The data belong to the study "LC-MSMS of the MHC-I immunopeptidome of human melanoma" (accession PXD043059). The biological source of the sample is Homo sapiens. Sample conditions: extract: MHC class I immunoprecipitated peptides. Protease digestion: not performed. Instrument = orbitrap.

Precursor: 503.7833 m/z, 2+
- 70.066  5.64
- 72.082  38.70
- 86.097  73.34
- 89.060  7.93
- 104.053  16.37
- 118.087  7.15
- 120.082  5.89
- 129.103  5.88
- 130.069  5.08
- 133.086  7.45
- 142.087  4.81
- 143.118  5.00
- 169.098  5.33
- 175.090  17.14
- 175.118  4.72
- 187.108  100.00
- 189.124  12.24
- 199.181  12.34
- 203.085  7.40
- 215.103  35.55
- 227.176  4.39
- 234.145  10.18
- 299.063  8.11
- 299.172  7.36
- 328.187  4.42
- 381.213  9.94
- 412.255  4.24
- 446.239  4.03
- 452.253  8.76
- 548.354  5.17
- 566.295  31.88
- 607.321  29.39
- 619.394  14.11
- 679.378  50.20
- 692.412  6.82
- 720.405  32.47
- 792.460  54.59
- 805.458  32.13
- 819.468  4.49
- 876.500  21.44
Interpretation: DVILNAFSK
Match probability: 0.99
Next best: n/a
Molecular formula: C46H75N11O14
Precursor error: +2.5 ppm
Intensity explained: 64%
Bonds covered: 6 of 8
Taxon: Homo sapiens
Precursor neutral mass: 1005.552 Da
Residues whose order the peaks leave open: D1-V2, S8-K9
What each peak is: 187.108 (a2), 86.097 (immonium L/I), 792.460 (y7), 679.378 (y6), 72.082 (immonium V), 215.103 (b2), 566.295 (y5), 199.181 (int(IL-28)), 234.145 (y2), 381.213 (y3), 452.253 (y4), 299.172 (int(LNA)), 120.082 (immonium F), 129.103 (y1-18), 328.187 (b3), 227.176 (int(IL)), 412.255 (int(ILNA)), 446.239 (int(LNAF))